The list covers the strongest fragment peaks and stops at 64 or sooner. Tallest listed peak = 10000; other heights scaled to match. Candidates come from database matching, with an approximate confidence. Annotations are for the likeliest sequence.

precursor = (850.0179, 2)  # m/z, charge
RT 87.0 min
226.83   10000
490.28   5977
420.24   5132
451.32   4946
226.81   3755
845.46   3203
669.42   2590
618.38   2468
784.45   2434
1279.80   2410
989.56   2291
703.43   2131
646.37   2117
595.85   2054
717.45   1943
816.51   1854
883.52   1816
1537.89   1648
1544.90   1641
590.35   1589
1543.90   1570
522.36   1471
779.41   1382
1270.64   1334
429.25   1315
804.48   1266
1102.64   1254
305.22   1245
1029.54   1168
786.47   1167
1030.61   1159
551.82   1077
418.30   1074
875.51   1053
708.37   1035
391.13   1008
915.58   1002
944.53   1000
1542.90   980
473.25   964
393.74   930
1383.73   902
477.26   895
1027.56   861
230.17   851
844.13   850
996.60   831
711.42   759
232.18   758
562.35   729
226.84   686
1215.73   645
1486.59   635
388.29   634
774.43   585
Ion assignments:
451.32  y1
522.36  y2
669.42  y3
784.45  y4
883.52  y5
996.60  y6
1279.80  y9
420.24  b1
477.26  b2
590.35  b3
703.43  b4
816.51  b5
915.58  b6
1030.61  b7
562.35  a3
305.22  cleaved tag
Plausible peptides:
- [TMTpro]-N[Deamidated]GILLVDFAK[TMTpro], confident
PTMs: a TMTpro tag on the N-terminus, deamidation on N1 and a TMTpro tag on K10 | Monoisotopic mass: 1698.0213 Da | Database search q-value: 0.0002

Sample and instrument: The proteins were cleaved with trypsin. Acquisition was done on Orbitrap Fusion Lumos.